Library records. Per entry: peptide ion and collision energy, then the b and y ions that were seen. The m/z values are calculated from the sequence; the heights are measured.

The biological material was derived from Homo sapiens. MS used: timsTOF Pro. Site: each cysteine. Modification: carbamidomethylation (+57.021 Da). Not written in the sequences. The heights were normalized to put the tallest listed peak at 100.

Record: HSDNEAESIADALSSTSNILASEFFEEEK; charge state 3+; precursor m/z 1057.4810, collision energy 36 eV
{534.241, 72}(y4) {620.757, 81}(b12(2+))
{681.309, 100}(y5) {720.815, 91}(b14(2+))
{783.290, 89}(b7) {870.322, 99}(b8)
{971.935, 91}(b19(2+)) {1044.452, 16}(y8)
{1063.995, 56}(b21(2+))

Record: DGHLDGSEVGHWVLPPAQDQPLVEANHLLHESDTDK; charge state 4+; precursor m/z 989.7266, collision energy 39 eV
{310.115, 41}(b3) {552.739, 28}(b11(2+))
{695.313, 100}(b13(2+)) {751.855, 42}(b14(2+))
{811.322, 23}(b8) {909.455, 42}(y16(2+))
{1005.969, 47}(b19(2+)) {1030.998, 24}(y18(2+))
{1284.141, 24}(y23(2+))

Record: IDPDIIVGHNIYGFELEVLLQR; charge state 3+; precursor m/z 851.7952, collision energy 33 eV
{303.178, 39}(y2) {326.171, 59}(b3)
{416.262, 73}(y3) {441.198, 53}(b4)
{529.346, 85}(y4) {554.282, 59}(b5)
{594.325, 53}(b11(2+)) {628.414, 100}(y5)
{667.366, 61}(b6) {675.856, 34}(b12(2+))
{757.457, 54}(y6) {766.435, 49}(b7)
{777.901, 36}(b14(2+)) {842.422, 78}(b15(2+))
{865.965, 90}(y14(2+)) {870.541, 75}(y7)
{898.965, 46}(b16(2+)) {944.010, 41}(y16(2+))
{963.486, 62}(b17(2+)) {999.583, 81}(y8)
{1013.020, 69}(b18(2+))